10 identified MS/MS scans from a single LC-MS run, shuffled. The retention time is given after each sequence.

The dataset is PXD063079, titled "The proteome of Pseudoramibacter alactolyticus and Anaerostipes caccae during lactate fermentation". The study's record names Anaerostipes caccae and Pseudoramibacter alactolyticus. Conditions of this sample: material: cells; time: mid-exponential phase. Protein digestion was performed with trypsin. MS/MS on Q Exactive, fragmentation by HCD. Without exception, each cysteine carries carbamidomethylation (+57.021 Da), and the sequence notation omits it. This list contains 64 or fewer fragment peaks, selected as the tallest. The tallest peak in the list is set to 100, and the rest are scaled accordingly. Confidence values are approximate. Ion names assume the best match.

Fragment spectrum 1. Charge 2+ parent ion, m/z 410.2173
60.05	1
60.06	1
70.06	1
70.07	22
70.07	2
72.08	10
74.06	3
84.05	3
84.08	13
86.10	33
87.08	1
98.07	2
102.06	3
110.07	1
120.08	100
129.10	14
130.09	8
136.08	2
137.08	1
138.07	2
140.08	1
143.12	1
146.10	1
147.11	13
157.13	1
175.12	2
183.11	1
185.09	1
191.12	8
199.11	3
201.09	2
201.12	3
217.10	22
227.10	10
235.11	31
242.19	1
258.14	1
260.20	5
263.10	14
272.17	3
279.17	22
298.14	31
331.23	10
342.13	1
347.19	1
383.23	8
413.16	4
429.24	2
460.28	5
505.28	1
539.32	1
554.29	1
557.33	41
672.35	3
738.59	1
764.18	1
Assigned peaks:
70.07 imm(P)
84.05 imm(E-18)
84.08 imm(K-17)
86.10 imm(L/I)
102.06 imm(E)
120.08 imm(F)
129.10 y1-18
130.09 y1-17
147.11 y1
199.11 PE-28 internal
201.09 EA internal
227.10 PE internal
235.11 a2
242.19 y2-18
260.20 y2
263.10 b2
279.17 y5^2
298.14 PEA internal
331.23 y3
342.13 DPE internal
413.16 DPEA internal
460.28 y4
539.32 y5-18
557.33 y5
672.35 y6
Proposed sequence: FDPEAIK
How sure: 99%
Elution time: 21.8 minutes

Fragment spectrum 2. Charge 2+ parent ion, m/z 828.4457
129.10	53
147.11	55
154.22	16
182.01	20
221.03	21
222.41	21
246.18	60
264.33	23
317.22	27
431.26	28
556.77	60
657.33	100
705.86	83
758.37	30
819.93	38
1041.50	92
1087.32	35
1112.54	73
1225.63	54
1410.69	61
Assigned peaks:
129.10 y1-18
147.11 y1
246.18 y2
317.22 y3
431.26 y4
556.77 b11^2
657.33 b6
705.86 b14^2
758.37 b7
819.93 precursor-17^2
1041.50 b10
1112.54 b11
1225.63 b12
1410.69 b14
Proposed sequence: VRTNADTPADALNAVK
How sure: 90%
Elution time: 24.9 minutes

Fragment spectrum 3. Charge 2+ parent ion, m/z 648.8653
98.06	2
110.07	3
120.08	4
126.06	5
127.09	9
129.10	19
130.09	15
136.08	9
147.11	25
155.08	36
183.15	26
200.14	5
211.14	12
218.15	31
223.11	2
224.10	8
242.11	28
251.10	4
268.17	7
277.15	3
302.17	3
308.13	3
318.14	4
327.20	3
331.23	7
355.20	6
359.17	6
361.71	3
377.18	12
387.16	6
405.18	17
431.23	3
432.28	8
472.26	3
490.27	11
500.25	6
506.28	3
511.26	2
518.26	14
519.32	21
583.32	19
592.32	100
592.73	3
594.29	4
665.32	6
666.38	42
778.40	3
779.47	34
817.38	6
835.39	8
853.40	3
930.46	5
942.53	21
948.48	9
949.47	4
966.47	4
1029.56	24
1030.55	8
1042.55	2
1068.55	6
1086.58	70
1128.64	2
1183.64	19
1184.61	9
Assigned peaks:
120.08 imm(F)
127.09 PG-28 internal
129.10 y1-18
130.09 y1-17
136.08 imm(Y)
147.11 y1
155.08 PG internal
183.15 a2
200.14 y2-18
211.14 b2
218.15 y2
223.11 SY-28 internal
224.10 PGS-18 internal
242.11 PGS internal
251.10 SY internal
268.17 b3
277.15 YL internal
302.17 STI internal
327.20 a4
331.23 y3
355.20 b4
405.18 PGSY internal
432.28 y4
490.27 a5
500.25 b5-18
506.28 y9-18^2
511.26 SYLF internal
518.26 b5
519.32 y5
583.32 y11-18^2
592.32 y11^2
665.32 PGSYLF internal
666.38 y6
779.47 y7
942.53 y8
948.48 b9-18
1029.56 y9
1086.58 y10
1183.64 y11
Proposed sequence: LPGSYLFSTIAK
How sure: 99%
Elution time: 47.9 minutes

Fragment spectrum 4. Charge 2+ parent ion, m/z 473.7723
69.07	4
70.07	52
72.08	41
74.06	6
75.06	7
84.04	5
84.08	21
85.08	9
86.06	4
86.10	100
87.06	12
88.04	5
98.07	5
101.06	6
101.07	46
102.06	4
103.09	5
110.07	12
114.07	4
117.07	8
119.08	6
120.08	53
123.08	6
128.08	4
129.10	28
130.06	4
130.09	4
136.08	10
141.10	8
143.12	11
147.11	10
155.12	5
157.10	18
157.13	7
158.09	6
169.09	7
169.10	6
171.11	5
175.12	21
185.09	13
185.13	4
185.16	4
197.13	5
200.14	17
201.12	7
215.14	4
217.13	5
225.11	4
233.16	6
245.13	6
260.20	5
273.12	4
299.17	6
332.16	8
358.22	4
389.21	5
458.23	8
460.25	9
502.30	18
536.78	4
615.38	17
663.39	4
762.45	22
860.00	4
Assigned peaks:
70.07 imm(P)
72.08 imm(V)
86.10 imm(L/I)
88.04 imm(D)
120.08 imm(F)
157.10 a2
158.09 y1-17
175.12 y1
185.09 b2
217.13 PF-28 internal
245.13 PF internal
273.12 y2-17
332.16 b3
389.21 y3
502.30 y4
615.38 y5
762.45 y6
Proposed sequence: SPFLLVDR
How sure: 99%
Elution time: 35.5 minutes

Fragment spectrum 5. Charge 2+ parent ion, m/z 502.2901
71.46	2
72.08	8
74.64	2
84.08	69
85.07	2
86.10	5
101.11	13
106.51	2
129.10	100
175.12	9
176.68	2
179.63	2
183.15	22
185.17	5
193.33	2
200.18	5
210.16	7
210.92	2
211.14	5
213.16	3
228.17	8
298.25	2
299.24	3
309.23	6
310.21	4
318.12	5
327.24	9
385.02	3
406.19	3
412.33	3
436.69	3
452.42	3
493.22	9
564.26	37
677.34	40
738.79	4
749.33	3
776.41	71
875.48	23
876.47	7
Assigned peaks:
72.08 imm(V)
84.08 imm(K-17)
86.10 imm(L/I)
101.11 a1
175.12 y1
185.17 VI-28 internal
200.18 a2
210.16 b2-18
211.14 b2-17
213.16 VI internal
228.17 b2
299.24 a3
309.23 b3-18
310.21 b3-17
318.12 y2-17
327.24 b3
406.19 y3
493.22 y4
564.26 y5
677.34 y6
776.41 y7
875.48 y8
Proposed sequence: KVVIASACR
How sure: 99%
Elution time: 16.2 minutes

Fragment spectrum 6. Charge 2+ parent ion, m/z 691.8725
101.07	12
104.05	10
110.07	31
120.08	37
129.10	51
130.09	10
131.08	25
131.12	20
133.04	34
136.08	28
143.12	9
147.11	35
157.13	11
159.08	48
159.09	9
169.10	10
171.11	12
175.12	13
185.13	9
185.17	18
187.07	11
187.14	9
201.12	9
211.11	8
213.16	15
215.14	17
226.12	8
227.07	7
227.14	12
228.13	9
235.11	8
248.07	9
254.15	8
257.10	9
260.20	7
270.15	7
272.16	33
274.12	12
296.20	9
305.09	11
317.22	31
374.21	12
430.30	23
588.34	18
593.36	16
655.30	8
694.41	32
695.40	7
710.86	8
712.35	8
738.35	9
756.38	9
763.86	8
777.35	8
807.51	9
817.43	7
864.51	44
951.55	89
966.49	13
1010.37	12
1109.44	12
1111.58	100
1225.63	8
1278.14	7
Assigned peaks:
129.10 y1-18
130.09 y1-17
131.08 a2
133.04 imm(C(cam))
136.08 imm(Y)
143.12 GL-28 internal
147.11 y1
157.13 AI-28 internal
159.08 b2
171.11 GL internal
185.13 AI internal
187.14 LT-28 internal
215.14 LT internal
248.07 CS internal
254.15 b3-18
260.20 y2
272.16 b3
274.12 IC internal
305.09 CSG internal
317.22 y3
430.30 y4
593.36 y5
694.41 y6
807.51 y7
864.51 y8
951.55 y9
1111.58 y10
Proposed sequence: SAICSGLTYLGIK
How sure: 99%
Elution time: 45.8 minutes

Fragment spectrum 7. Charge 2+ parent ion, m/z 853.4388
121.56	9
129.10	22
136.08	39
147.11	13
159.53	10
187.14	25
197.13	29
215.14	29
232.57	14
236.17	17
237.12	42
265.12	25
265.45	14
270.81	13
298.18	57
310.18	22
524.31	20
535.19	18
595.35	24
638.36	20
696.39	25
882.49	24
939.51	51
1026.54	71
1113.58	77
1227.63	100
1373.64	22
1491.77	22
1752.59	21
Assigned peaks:
129.10 y1-18
136.08 imm(Y)
147.11 y1
187.14 a2
197.13 b2-18
215.14 b2
237.12 TY-28 internal
265.12 TY internal
298.18 b3-18
310.18 y2
524.31 y4
595.35 y5
696.39 y6
882.49 y8
939.51 y9
1026.54 y10
1113.58 y11
1227.63 y12
1373.64 y13-17
Proposed sequence: ITTYNSSGSVTATLYK
How sure: 99%
Elution time: 29.9 minutes

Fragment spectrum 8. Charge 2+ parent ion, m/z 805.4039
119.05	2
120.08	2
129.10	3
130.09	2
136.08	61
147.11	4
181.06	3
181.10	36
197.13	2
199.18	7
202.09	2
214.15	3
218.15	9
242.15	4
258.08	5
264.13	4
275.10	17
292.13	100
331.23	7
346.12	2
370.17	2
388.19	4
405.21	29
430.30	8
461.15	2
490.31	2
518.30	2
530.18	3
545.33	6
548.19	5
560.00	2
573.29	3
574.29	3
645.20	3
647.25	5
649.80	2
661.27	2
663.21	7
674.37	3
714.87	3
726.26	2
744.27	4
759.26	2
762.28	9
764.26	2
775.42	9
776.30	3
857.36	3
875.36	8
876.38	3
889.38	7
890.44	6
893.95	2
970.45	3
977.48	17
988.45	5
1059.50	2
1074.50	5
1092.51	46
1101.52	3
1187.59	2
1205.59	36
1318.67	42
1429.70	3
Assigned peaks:
129.10 y1-18
130.09 y1-17
136.08 imm(Y)
147.11 y1
214.15 QL-28 internal
218.15 y2
242.15 QL internal
264.13 a2
275.10 b2-17
292.13 b2
331.23 y3
346.12 DTE internal
388.19 b3-17
405.21 b3
430.30 y4
461.15 DTED internal
490.31 a4
518.30 b4
545.33 y5
674.37 y6
714.87 y13-18^2
775.42 y7
890.44 y8
977.48 y9
1074.50 y10-18
1092.51 y10
1187.59 y11-18
1205.59 y11
1318.67 y12
1429.70 y13-17
Proposed sequence: YQLIDSDTEDVLAK
How sure: 99%
Elution time: 38.0 minutes

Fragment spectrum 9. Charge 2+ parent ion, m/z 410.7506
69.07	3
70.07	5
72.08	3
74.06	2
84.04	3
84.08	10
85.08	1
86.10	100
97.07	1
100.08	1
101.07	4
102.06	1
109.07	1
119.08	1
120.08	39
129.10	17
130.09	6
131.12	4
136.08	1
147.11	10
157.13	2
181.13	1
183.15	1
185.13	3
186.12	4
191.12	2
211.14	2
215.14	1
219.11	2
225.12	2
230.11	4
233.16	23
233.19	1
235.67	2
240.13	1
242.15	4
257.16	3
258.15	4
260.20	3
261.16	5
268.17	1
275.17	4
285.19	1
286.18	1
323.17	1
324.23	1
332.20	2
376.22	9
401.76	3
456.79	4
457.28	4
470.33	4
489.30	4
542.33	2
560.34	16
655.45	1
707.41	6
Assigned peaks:
74.06 imm(T)
84.04 imm(Q-17)
84.08 imm(K-17)
86.10 imm(L/I)
101.07 imm(Q)
120.08 imm(F)
129.10 y1-18
130.09 y1-17
147.11 y1
157.13 AL-28 internal
185.13 AL internal
191.12 FA-28 internal
215.14 LT internal
219.11 FA internal
230.11 TQ internal
233.16 a2
257.16 y2-18
258.15 y2-17
261.16 b2
268.17 ALT-18 internal
275.17 y2
286.18 ALT internal
332.20 b3
376.22 y3
489.30 y4
542.33 y5-18
560.34 y5
707.41 y6
Proposed sequence: LFALTQK
How sure: 99%
Elution time: 26.0 minutes

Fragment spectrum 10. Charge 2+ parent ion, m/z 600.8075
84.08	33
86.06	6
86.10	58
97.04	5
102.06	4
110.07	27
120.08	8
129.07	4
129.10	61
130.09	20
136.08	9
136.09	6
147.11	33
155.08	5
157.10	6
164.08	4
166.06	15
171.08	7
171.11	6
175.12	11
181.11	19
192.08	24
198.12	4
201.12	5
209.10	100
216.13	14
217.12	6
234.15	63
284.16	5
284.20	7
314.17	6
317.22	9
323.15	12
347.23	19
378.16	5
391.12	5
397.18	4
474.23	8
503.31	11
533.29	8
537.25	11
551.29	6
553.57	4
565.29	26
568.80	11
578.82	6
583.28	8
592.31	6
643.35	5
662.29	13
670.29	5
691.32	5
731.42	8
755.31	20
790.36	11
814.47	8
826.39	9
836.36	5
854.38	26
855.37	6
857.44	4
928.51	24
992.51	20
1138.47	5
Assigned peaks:
84.08 imm(K-17)
86.10 imm(L/I)
102.06 imm(E)
110.07 imm(H)
129.10 y1-18
130.09 y1-17
147.11 y1
157.10 VG internal
181.11 a2
201.12 IS internal
209.10 b2
216.13 y2-18
217.12 y2-17
234.15 y2
323.15 b3
347.23 y3
378.16 b7^2
503.31 y5
533.29 y10-64^2
565.29 y10^2
568.80 precursor-64^2
691.32 b7-64
731.42 y7
755.31 b7
814.47 y8-64
826.39 a8
836.36 b8-18
854.38 b8
928.51 y9-64
992.51 y9
Proposed sequence: AHNM[Oxidation]EVGVISK
How sure: 99%
Elution time: 18.7 minutes